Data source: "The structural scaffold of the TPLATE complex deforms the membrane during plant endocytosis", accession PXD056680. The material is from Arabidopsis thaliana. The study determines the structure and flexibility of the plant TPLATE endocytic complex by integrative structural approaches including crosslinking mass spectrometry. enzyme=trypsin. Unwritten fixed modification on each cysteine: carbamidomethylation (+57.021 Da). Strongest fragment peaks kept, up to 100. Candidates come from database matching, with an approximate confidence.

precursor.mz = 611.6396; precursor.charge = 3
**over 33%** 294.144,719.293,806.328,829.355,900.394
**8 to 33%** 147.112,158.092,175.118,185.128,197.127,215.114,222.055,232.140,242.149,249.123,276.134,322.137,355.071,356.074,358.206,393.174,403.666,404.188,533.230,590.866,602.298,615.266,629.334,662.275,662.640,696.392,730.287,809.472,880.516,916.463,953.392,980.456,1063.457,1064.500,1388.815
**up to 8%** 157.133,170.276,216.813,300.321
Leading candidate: LKEEPVIAFSGEEGN[+0.9840]GR, probability 0.98
Calculated monoisotopic mass: 1831.8952 Da
Explained intensity: 36%
Bond coverage: 10 of 16
From protein: Matrin-type domain-containing protein (AN1_LOCUS21431, A0A5S9Y2E7)
Residues: 120-136
Taxon: Arabidopsis thaliana
Observed mass: 1831.897 Da
Order not fixed by the main ion series: L1-V6, G14-N15
Identified fragments: 158.092: y1-NH3, 175.118: y1, 215.114: y2-NH3, 232.140: y2, 403.666: y8^2, 404.188: y4, 533.230: y5, 662.275: y6, 696.392: b6, 719.293: y7, 806.328: y8, 809.472: b7, 880.516: b8, 953.392: y9